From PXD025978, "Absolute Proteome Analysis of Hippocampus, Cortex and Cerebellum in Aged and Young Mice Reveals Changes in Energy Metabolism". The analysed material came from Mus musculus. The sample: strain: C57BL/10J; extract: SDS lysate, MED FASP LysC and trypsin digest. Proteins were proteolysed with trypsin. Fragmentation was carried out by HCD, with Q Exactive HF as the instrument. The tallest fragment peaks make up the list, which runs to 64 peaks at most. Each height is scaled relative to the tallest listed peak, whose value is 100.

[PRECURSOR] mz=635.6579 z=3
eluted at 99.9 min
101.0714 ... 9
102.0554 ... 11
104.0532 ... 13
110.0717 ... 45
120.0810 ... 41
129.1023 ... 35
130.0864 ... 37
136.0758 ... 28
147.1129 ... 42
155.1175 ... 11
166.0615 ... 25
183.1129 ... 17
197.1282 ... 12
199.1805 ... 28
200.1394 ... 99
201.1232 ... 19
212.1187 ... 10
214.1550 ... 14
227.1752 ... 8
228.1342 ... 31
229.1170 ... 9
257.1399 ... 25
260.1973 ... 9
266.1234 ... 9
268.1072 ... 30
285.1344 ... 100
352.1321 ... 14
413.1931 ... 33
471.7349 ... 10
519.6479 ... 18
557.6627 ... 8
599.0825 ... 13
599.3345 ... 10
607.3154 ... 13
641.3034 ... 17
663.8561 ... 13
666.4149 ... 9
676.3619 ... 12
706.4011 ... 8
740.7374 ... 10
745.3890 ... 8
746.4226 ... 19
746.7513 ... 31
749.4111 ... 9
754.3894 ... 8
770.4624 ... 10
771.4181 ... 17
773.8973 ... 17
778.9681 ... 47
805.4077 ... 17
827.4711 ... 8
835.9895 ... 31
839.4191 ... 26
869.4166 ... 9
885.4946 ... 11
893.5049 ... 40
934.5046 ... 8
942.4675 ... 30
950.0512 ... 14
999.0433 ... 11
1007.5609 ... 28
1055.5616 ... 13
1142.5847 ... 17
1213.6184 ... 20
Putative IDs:
1) NIMGYIASLHELASTER (0.99)
Elemental formula: C82H133N23O27S
Calculated monoisotopic mass: 1903.9462 Da
Share of listed intensity explained: 32%
Backbone bonds with an ion: 10 of 16
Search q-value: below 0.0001
Protein match: Alsin (Als2, Q920R0)
Organism: Mus musculus
Observed mass: 1903.952 Da
What each peak is:
101.0714 ... 9 (?)
102.0554 ... 11 (imm(E))
104.0532 ... 13 (imm(M))
110.0717 ... 45 (imm(H))
120.0810 ... 41 (?)
129.1023 ... 35 (?)
130.0864 ... 37 (?)
136.0758 ... 28 (imm(Y))
147.1129 ... 42 (?)
155.1175 ... 11 (?)
166.0615 ... 25 (?)
183.1129 ... 17 (?)
197.1282 ... 12 (?)
199.1805 ... 28 (?)
200.1394 ... 99 (a2)
201.1232 ... 19 (?)
212.1187 ... 10 (?)
214.1550 ... 14 (?)
227.1752 ... 8 (?)
228.1342 ... 31 (b2)
229.1170 ... 9 (?)
257.1399 ... 25 (?)
260.1973 ... 9 (?)
266.1234 ... 9 (?)
268.1072 ... 30 (?)
285.1344 ... 100 (?)
352.1321 ... 14 (internal MGY)
413.1931 ... 33 (?)
471.7349 ... 10 (y8^2)
519.6479 ... 18 (?)
557.6627 ... 8 (?)
599.0825 ... 13 (?)
599.3345 ... 10 (?)
607.3154 ... 13 (y11^2)
641.3034 ... 17 (?)
663.8561 ... 13 (y12^2)
666.4149 ... 9 (?)
676.3619 ... 12 (y6)
706.4011 ... 8 (?)
740.7374 ... 10 (?)
745.3890 ... 8 (y13^2)
746.4226 ... 19 (?)
746.7513 ... 31 (?)
749.4111 ... 9 (?)
754.3894 ... 8 (?)
770.4624 ... 10 (?)
771.4181 ... 17 (?)
773.8973 ... 17 (y14^2)
778.9681 ... 47 (?)
805.4077 ... 17 (y7)
827.4711 ... 8 (?)
835.9895 ... 31 (?)
839.4191 ... 26 (y15^2)
869.4166 ... 9 (?)
885.4946 ... 11 (?)
893.5049 ... 40 (?)
934.5046 ... 8 (?)
942.4675 ... 30 (y8)
950.0512 ... 14 (?)
999.0433 ... 11 (?)
1007.5609 ... 28 (?)
1055.5616 ... 13 (y9)
1142.5847 ... 17 (y10)
1213.6184 ... 20 (y11)
Probable second peptide in the scan: FHQLDIDNPQSIRALRDFLLK, 4+, precursor 635.60. Ions: y1 147.1129; y2 260.1973; b2 285.1344; b3 413.1931; b5 641.3034; b6 754.3894; b7 869.4166